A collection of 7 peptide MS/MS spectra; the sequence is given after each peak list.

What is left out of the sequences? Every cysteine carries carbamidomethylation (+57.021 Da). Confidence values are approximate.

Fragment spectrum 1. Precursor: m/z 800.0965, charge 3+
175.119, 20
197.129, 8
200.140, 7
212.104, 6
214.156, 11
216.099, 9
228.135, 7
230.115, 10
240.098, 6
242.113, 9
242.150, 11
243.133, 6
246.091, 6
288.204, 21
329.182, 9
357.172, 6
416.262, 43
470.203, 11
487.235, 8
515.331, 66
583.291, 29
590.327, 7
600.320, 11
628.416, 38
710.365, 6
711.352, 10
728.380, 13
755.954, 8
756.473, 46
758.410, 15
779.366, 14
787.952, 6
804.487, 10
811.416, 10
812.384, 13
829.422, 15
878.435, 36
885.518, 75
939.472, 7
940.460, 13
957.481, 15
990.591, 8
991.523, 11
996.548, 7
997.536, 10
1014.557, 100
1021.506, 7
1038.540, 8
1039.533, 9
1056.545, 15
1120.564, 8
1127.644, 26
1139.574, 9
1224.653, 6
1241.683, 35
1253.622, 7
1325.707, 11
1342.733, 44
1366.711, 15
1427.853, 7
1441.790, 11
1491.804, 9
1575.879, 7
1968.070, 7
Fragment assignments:
1014.557 y8
885.518 y7
515.331 y4
756.473 y6
1342.733 y11
416.262 y3
628.416 y5
1241.683 y10
583.291 b5-NH3
1127.644 y9
288.204 y2
175.119 y1
957.481 b8
1056.545 b9
829.422 b7
1366.711 b12-H2O
728.380 b6
940.460 b8-NH3
600.320 b5
470.203 b4-NH3
1441.790 y12
1325.707 y11-NH3
214.156 a2
242.150 b2
230.115 QT internal
811.416 b7-H2O
711.352 b6-NH3
997.536 y8-NH3
1039.533 b9-NH3
216.099 TN internal
329.182 TQV internal
1038.540 b9-H2O
487.235 b4
200.140 NL-CO internal
228.135 NL internal
939.472 b8-H2O
996.548 y8-H2O
1253.622 b11-H2O
1224.653 y10-NH3
243.133 LE internal
246.091 MN internal
710.365 b6-H2O
212.104 QT-H2O internal
Proposed peptides:
1) QLMNLQTQVTNLEEQIVQLR - high

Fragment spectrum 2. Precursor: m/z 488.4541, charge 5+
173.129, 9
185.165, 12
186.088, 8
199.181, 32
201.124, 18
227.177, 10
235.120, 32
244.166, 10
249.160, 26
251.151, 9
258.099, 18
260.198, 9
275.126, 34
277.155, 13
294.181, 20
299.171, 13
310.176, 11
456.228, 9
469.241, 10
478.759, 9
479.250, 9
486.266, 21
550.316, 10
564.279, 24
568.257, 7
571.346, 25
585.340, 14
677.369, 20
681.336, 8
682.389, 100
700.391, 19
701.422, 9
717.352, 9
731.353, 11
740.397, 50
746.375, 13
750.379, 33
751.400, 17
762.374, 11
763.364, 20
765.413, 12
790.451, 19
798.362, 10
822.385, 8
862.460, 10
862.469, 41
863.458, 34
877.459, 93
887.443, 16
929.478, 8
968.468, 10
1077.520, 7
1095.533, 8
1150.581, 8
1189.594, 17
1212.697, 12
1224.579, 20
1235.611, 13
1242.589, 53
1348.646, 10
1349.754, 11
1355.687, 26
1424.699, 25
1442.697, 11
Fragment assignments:
682.389 y6
1242.589 b11
275.126 b2
235.120 y4-NH3^2+
1355.687 b12
1424.699 b13-H2O
486.266 y4
1224.579 b11-H2O
585.340 y5
1442.697 b13
244.166 y2
469.241 y4-NH3
798.362 b7
456.228 b8^2+
1095.533 b10-H2O
Proposed peptides:
1) HHPSTTHLTTELSLSNPVQNPK - fairly high

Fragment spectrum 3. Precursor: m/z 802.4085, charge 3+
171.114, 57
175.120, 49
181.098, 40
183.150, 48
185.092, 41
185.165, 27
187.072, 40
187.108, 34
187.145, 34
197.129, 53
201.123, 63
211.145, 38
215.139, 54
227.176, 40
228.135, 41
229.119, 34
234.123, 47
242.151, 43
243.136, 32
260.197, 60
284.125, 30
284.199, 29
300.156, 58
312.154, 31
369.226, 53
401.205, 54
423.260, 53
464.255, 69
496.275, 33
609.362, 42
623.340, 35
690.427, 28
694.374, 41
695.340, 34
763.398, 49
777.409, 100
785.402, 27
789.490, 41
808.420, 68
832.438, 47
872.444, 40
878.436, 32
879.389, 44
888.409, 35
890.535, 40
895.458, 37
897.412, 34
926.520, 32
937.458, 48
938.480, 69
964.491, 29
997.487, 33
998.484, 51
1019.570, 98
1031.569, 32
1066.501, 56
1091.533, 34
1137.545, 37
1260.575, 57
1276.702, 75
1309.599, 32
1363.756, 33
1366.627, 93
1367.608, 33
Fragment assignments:
1366.627 y13
808.420 y7
260.197 y2
300.156 EGI internal
1066.501 y9
401.205 b4
423.260 y3
937.458 y8
609.362 b6-H2O
228.135 IGG internal
694.374 y6
1137.545 y10
623.340 y5
496.275 b5-H2O
926.520 b9
1309.599 y12
284.199 GII internal
Proposed peptides:
1) TEGIILIGEIGGDAEENAAEYLK - high

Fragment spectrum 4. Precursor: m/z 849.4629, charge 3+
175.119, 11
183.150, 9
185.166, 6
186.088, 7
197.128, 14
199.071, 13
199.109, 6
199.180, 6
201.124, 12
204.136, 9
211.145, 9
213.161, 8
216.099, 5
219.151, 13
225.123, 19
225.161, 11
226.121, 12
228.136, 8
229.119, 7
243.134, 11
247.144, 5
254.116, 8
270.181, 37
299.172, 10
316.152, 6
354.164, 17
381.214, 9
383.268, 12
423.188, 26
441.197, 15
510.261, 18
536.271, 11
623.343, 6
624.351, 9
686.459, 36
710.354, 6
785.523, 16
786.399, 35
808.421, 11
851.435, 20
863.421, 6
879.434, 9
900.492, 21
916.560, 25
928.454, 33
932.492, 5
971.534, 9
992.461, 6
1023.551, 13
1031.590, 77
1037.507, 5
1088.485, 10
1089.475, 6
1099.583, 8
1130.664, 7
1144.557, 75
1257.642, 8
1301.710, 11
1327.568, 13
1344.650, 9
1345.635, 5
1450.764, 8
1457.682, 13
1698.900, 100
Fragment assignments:
1031.590 y9
686.459 y6
916.560 y8
900.492 b9-NH3
785.523 y7
1023.551 y19-H2O^2+
175.119 y1
1301.710 y12
299.172 b3
971.534 b10-NH3
1099.583 b11-NH3
186.088 b2
1130.664 y10
623.343 b12^2+
Proposed peptides:
1) QGISPLHLAAQEGNVDMVTLLLAR - fairly high

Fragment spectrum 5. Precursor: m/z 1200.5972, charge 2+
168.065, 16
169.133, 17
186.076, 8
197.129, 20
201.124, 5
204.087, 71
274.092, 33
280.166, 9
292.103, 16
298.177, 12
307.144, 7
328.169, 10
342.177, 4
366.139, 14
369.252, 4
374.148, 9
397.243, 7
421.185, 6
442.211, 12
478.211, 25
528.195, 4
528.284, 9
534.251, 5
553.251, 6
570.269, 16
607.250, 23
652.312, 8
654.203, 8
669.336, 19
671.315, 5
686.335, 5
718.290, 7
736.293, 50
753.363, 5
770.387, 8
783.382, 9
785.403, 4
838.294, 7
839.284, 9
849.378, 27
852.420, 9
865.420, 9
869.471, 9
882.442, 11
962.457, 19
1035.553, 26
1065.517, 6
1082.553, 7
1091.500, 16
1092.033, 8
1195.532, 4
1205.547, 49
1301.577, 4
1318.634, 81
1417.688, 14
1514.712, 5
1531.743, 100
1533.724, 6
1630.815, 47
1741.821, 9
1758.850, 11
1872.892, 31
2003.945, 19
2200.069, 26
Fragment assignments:
1531.743 y13
1318.634 y11
736.293 y6
1205.547 y10
1630.815 y14
1872.892 y16
849.378 y7
2200.069 y19
478.211 y4
607.250 y5
197.129 PV internal
962.457 y8
669.336 PVMNQV internal
2003.945 y17
169.133 PV-CO internal
1091.500 y9
570.269 PVMNQ internal
1417.688 y12
442.211 PVMN internal
298.177 b3
1758.850 y15
328.169 PVM internal
280.166 b3-H2O
1741.821 y15-NH3
852.420 b8-NH3
374.148 MNQ internal
528.284 b5
869.471 b8
770.387 b7
1092.033 y19-NH3^2+
1082.553 b10
397.243 b4
718.290 y6-H2O
307.144 y2
421.185 y3
753.363 b7-NH3
201.124 b2
1514.712 y13-NH3
342.177 NQV internal
369.252 a4
Proposed peptides:
1) VTPVMNQVNVLNELIEEGNCK - high

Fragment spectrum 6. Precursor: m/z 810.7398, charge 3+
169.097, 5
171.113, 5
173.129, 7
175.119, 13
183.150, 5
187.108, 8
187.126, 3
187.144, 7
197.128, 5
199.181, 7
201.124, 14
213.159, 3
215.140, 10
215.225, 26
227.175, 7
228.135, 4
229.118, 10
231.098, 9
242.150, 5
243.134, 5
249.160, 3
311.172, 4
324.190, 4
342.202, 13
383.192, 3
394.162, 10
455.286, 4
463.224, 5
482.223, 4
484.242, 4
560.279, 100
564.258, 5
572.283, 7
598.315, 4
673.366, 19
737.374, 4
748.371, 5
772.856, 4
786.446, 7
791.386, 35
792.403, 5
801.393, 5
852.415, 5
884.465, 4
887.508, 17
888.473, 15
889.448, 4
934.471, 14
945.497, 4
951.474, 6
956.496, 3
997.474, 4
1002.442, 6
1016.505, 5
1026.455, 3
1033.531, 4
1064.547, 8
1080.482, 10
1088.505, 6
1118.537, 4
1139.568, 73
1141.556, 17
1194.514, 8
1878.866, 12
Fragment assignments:
560.279 y6
673.366 y7
887.508 y9
175.119 y1
394.162 b3
231.098 b2
786.446 y8
463.224 y5
Proposed peptides:
1) TEYLSSYGLDVDSITLIPGSSGR - fairly high

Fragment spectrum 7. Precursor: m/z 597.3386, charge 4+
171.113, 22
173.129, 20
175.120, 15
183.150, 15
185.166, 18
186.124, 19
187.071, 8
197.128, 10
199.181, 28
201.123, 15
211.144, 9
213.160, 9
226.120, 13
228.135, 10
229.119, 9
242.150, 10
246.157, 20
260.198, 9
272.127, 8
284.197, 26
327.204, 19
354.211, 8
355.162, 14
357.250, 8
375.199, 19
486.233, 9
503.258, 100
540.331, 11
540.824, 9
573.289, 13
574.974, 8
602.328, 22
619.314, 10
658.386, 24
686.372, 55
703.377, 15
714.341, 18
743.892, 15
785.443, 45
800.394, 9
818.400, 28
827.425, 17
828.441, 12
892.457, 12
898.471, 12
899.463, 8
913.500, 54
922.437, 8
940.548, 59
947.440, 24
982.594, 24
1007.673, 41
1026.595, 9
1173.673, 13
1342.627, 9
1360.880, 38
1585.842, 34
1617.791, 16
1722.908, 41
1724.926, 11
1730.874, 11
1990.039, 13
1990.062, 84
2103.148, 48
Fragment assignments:
1990.062 y18
940.548 y8
2103.148 y19
1722.908 y15
1585.842 y14
284.197 b3
171.113 b2
743.892 y13^2+
260.198 y2
574.974 y15^3+
Proposed peptides:
1) GLIIGPIHVSSEDKPNELNLIK - fairly high

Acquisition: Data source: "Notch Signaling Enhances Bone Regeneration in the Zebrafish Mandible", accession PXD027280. organism=Danio rerio. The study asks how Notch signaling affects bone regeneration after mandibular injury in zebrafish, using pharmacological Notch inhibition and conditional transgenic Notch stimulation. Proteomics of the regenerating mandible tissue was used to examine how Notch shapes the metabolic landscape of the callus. Digest: trypsin. The instrument was Q Exactive HF. Processing: isotope clusters collapsed and converted to charge 1; other peaks left as measured.